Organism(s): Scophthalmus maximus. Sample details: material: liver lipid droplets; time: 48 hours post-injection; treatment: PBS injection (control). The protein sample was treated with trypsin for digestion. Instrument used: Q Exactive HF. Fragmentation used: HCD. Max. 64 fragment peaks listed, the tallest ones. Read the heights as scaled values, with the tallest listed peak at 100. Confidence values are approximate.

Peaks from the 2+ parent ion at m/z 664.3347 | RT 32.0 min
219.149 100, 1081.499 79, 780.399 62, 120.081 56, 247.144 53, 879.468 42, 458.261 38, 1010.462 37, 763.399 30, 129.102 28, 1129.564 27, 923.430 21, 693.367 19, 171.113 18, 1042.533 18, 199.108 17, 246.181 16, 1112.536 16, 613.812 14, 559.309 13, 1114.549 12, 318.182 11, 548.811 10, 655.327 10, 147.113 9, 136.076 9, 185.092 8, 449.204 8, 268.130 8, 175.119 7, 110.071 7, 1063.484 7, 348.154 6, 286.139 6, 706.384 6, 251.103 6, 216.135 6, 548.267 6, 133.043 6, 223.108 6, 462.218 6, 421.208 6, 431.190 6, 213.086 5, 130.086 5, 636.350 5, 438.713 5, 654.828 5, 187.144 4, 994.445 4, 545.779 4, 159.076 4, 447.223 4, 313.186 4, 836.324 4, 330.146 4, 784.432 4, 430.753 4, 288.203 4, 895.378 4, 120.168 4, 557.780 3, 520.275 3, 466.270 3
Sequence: TPSYVSGSFGGIR
ID confidence: confident, 99%
Also possible: none found
Modified residues: none; Calculated mass: 1326.6568 Da; Bond coverage: 9 of 12; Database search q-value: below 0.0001; Organism: Scophthalmus maximus; Order taken from the database: S8-G11
Fragment ions: 120.081 (Imm-F), 136.076 (Imm-Y), 171.113 (a2), 175.119 (y1), 199.108 (b2), 268.130 (b3-18), 286.139 (b3), 288.203 (y2), 330.146 (internal PSY-18), 348.154 (internal PSY), 421.208 (a4), 431.190 (b4-18), 447.223 (internal PSYV), 449.204 (b4), 520.275 (a5), 548.267 (b5), 613.812 (y12^2), 636.350 (y6), 655.327 (precursor-18^2), 693.367 (y7), 780.399 (y8), 879.468 (y9), 1042.533 (y10), 1112.536 (y11-17), 1129.564 (y11)
Likely also present: FVASC(+57.02)GFTPDVK/2 at m/z 664.32, with 147.113 (y1), 246.181 (y2), 247.144 (b2), 318.182 (b3), 458.261 (y4), 559.309 (y5), 763.399 (y7), 923.430 (y8), 1010.462 (y9), 1081.499 (y10)